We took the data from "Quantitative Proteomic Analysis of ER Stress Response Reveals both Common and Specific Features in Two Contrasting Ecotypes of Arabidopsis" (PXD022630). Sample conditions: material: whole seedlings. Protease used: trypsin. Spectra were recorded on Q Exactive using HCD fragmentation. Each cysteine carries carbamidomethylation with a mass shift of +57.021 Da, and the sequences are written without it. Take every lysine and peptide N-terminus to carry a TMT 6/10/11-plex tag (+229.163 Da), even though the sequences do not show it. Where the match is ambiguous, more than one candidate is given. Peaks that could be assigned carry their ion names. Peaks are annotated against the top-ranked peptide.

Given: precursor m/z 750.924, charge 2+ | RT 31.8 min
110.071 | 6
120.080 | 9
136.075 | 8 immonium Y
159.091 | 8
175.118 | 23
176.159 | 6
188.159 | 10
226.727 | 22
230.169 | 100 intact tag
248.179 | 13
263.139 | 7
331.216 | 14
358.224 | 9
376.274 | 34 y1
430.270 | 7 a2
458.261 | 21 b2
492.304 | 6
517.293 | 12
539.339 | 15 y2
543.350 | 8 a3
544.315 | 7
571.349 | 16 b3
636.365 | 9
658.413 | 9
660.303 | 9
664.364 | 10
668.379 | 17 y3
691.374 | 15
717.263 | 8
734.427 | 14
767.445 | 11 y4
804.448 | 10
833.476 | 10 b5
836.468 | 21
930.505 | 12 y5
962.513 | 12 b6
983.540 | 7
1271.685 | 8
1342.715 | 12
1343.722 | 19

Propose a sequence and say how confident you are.
PMIYVEYK
Confidence in the match: firm
Other possibilities: n/a

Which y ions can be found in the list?
y1, y2, y3, y4 and y5.

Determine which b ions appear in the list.
b2, b3, b5 and b6.